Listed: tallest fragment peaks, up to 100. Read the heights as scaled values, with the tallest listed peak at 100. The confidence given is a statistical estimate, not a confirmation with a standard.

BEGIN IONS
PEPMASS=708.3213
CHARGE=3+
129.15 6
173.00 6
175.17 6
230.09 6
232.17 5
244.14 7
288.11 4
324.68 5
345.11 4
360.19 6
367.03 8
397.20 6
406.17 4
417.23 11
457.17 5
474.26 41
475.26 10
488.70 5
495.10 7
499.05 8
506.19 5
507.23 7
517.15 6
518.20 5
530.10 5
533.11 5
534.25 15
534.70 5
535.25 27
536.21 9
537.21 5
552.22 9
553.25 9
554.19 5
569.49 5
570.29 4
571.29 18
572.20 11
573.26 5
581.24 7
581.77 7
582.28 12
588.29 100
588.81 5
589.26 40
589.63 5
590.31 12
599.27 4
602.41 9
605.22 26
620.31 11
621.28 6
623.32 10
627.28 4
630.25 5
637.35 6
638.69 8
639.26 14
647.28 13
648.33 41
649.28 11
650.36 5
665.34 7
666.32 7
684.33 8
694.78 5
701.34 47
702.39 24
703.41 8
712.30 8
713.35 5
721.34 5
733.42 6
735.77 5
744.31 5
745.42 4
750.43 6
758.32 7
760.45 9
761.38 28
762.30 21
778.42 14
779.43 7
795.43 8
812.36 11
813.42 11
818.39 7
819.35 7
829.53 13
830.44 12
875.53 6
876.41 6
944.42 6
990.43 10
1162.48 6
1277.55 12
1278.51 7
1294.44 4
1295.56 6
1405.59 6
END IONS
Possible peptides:
- QGNDHLLGGDGDDQLNGGQGR (99%)
Chemical formula: C83H131N31O35
Calculated monoisotopic mass: 2121.9424 Da
Mass error: -0.1 ppm
Matched intensity: 50%
Cleavages seen: 12 of 20
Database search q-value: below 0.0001
From protein: glycerophosphodiester phosphodiesterase (Tery_2777, Q110W5)
Taxon: Trichodesmium erythraeum
Measured neutral mass: 2121.942 Da
Peak labels: 175.17 = y1, 232.17 = y2, 360.19 = y3, 417.23 = y4, 474.26 = y5, 588.29 = y6, 701.34 = y7, 829.53 = y8, 944.42 = y9, 552.22 = b5, 665.34 = b6, 778.42 = b7, 1294.44 = b13, 571.29 = y6-NH3, 684.33 = y7-NH3, 812.36 = y8-NH3, 397.20 = b4-H2O, 534.25 = b5-H2O, 535.25 = b5-NH3, 647.28 = b6-H2O, 760.45 = b7-H2O, 761.38 = b7-NH3, 818.39 = b8-NH3, 990.43 = b10-NH3, 1162.48 = b12-NH3, 1277.55 = b13-NH3, 638.69 = b13-H2O²⁺, 1405.59 = b14-NH3, 637.35 = a6, 750.43 = a7, 475.26 = y5 13C, 536.21 = b5-NH3 13C, 702.39 = y7 13C, 779.43 = b7 13C, 1278.51 = b13-NH3 13C

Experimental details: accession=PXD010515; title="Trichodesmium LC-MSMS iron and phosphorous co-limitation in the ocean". Sample organism: Trichodesmium erythraeum IMS101. Digestion protease: trypsin. The mass spectrometer was Orbitrap Fusion. Low-resolution MS/MS; allow 0.5 m/z on fragment masses.